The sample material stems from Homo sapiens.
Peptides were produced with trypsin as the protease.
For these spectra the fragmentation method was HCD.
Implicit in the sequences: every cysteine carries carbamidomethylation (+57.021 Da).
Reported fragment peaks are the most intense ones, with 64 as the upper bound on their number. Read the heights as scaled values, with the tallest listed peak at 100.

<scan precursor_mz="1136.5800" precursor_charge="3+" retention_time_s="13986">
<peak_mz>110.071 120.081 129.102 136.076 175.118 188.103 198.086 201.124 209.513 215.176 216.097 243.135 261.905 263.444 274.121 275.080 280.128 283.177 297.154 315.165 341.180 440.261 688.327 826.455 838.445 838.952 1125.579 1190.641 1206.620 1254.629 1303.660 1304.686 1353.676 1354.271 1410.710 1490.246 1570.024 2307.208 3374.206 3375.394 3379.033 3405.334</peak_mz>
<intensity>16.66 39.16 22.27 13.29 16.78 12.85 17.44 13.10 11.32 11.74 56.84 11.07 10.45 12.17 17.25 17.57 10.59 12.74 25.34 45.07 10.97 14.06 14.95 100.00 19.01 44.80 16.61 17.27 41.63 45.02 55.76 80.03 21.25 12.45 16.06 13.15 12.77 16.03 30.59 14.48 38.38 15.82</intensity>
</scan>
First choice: NTVLCNVVEQFLQADLAREPPADVWTPPAR as its M+1 isotope
Conf.: very likely
Modifications: only the fixed ones; Elemental formula: C151H236N42O46S; Calculated mass: 3405.7140 Da; Explained intensity: 54%; Bond coverage: 10 of 29; Protein: E3 ubiquitin/ISG15 ligase TRIM25 (TRIM25, Q14258); Stretches of unproven order: N1-T2, C5-V7, V8-Q10, F11-D15, L16-E19, P20-D23, V24-T26, P27-A29
Ions assigned: y7 (826.46), b2 (216.10), y23(2+) (1303.66), b3 (315.17), y15(2+) M+1 (838.95), y11 (1206.62), immonium F (120.08), b3-H2O (297.15), y15(2+) (838.45), CN internal (275.08), b2-H2O (198.09), LC internal (274.12), y1 (175.12), y20(2+) (1125.58), y4 (440.26), y26(2+) (1490.25), TV internal (201.12), a2 (188.10)